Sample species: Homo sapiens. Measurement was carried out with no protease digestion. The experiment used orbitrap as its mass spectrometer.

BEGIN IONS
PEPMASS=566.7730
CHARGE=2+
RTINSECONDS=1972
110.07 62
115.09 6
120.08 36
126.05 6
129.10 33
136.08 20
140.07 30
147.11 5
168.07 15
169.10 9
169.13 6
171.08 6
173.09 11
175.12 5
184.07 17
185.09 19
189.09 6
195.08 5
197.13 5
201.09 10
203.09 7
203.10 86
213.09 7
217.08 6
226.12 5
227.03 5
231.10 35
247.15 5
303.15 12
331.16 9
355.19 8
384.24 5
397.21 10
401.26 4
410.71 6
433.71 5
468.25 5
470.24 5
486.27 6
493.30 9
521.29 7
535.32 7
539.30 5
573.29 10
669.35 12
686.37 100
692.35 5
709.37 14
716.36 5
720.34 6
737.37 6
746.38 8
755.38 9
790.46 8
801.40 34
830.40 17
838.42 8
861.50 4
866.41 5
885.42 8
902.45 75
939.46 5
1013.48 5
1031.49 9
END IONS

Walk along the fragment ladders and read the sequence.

The neutral mass is 1131.531 Da for the 2+ precursor at m/z 566.7730.

Start at 19.018 (water plus a proton) and follow the y series from the C-terminus:
y2 303.15: +284.13 = a gap, perhaps F + H
y4 573.29: +270.14 = a gap, perhaps N + R
y5 686.37: +113.08 = L/I
y6 801.40: +115.03 = D
y7 902.45: +101.05 = T
y8 1031.49: +129.04 = E
How far from the last y ion to MH+? 101.05 = T

b ladder, starting at 1.007 for a proton, read from the N-terminus:
b2 231.10: +230.09 = a gap, perhaps E + T, or M + V
b? 716.36: +485.26 = a gap, not read here
b? 830.40: +114.04 = N
Last b ion to whole peptide (MH+, less water): 284.13 = a gap, perhaps F + H

The complement of y 573.29 lies 156.10 from b 716.36: R

Reading, N- to C-terminus: TETDLRN[284.13] (unresolved stretches are given as masses). Each L may be isoleucine.

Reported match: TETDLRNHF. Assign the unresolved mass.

284.13: HF, 284.127 by calculation
Its calculated mass is 1131.531 Da, and the precursor gives 1131.531.

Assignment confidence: 99%
Ion assignments:
imm H: 110.07
imm F: 120.08
int TD-28: 189.09
a2: 203.10
b2-18: 213.09
int TD: 217.08
b2: 231.10
y2: 303.15
int LRN: 384.24
int TDLR: 486.27
int LRNH: 521.29
y4: 573.29
y5-17: 669.35
y5: 686.37
b6: 716.36
y6: 801.40
b7: 830.40
y7-17: 885.42
y7: 902.45
y8-18: 1013.48
y8: 1031.49